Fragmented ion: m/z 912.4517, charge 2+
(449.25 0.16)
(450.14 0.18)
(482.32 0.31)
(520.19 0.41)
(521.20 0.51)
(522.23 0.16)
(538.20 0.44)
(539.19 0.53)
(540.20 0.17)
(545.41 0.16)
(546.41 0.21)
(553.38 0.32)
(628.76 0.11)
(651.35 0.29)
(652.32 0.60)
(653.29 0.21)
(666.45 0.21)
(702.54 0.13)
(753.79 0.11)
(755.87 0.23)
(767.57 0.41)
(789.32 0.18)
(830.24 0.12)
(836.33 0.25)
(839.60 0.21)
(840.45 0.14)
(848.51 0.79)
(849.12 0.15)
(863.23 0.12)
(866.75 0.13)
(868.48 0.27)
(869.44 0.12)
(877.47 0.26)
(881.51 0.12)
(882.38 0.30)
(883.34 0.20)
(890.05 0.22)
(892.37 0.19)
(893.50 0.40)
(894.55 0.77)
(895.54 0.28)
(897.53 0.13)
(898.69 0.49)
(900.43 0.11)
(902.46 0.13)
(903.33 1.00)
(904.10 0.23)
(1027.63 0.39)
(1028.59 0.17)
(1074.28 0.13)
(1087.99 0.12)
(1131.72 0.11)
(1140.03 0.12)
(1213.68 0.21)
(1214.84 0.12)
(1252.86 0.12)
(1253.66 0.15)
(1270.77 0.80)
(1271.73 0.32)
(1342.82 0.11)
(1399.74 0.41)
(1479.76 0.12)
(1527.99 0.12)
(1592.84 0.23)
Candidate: AGPAQEGWEMTLAHLGR [0.99]
Theoretical neutral mass: 1822.8785 Da; Species: Acidithiobacillus caldus; Residues whose order the peaks leave open: A1-G2, P3-Q5, G16-R17
Peaks accounted for: 482.32 (y4), 553.38 (y5), 666.45 (y6), 767.57 (y7), 848.51 (y15++), 881.51 (y8-NH3), 898.69 (y8), 903.33 (precursor-H2O++), 1027.63 (y9), 1028.59 (y9 isotope), 1213.68 (y10), 1214.84 (y10 isotope), 1253.66 (b12-H2O or y11-NH3), 1270.77 (y11), 1342.82 (b13), 1399.74 (y12), 1479.76 (b14), 1592.84 (b15)

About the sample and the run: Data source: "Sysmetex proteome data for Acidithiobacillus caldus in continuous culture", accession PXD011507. The sample derives from Acidithiobacillus caldus. Recorded for this sample: strain: DSM 8584; genome: GCF_000175575.2; setting: axenic continuous culture, 38 °C; medium: Mackintosh basal salt medium with 5 mM potassium tetrathionate, pH 2.0. Digestion: trypsin. Mass spectrometer: LTQ Orbitrap Elite. Fragmentation method: CID. Fragments were measured at unit resolution, so match them within 0.5 m/z.